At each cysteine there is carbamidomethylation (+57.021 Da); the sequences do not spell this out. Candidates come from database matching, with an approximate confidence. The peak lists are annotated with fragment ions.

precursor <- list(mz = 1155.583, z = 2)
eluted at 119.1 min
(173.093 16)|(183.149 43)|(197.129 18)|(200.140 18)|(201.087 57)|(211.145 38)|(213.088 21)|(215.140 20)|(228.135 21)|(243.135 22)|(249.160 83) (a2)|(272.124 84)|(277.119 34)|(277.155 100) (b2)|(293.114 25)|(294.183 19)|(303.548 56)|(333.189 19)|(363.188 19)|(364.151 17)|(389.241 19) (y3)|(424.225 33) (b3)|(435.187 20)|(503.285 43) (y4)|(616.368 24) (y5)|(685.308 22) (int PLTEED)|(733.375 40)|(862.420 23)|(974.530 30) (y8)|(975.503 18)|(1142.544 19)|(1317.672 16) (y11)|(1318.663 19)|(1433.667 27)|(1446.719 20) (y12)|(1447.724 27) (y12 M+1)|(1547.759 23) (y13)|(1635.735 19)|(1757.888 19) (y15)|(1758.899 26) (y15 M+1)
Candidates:
1. LYFEPLTEEDVMNIINLEK - 99%
Molecular formula: C105H164N22O34S | Monoisotopic mass: 2309.1501 Da | Matched intensity: 40% | Bonds covered: 10 of 18 | From protein: Carbamoyl phosphate synthase large chain (carB, P63739) | Position in protein: 608-626 | Taxon: Staphylococcus aureus | Residues the ladder does not order: L1-Y2, P5-L6, E9-V11, M12-I14, L17-K19

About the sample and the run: Taxonomy: Staphylococcus aureus. Conditions of this sample: strain: SA191REV (sequence type 239); material: cells; medium: LB. The protease used was trypsin. MS/MS acquired on Q Exactive HF.